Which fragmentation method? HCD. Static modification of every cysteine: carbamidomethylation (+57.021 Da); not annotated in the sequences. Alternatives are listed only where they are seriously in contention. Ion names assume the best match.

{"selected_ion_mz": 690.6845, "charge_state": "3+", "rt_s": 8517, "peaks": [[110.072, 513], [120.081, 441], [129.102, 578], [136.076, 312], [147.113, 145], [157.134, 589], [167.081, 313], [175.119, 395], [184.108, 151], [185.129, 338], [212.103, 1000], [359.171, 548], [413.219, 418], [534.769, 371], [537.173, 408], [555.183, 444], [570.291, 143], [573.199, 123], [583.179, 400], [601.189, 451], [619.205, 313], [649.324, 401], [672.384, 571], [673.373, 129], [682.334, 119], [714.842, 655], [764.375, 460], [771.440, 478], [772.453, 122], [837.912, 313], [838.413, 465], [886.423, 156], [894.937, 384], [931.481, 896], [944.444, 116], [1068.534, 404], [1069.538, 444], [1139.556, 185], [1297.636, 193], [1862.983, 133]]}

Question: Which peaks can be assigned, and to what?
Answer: 175.12 (y1), 672.38 (y6), 771.44 (y7), 1068.53 (y9), 534.77 (y9++), 1297.64 (y12), 649.32 (y12++), 714.84 (y13++), 764.38 (y14++), 837.91 (y15++), 894.94 (y16++), 185.13 (b2), 931.48 (b9), 1139.56 (b11), 570.29 (b11++), 886.42 (y16-NH3++), 157.13 (a2), 184.11 (internal PN-CO), 212.10 (internal PN), 359.17 (internal PNF), 110.07 (imm. H), 120.08 (imm. F), 838.41 (y15++ M+1), 1069.54 (y9 M+1)

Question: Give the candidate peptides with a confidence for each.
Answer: IAPNFVMSAAHCVANVNVR
Confidence: firm

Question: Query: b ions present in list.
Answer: b2, b9 and b11.

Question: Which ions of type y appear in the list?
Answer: y1, y6, y7, y9, y12, y13, y14, y15 and y16.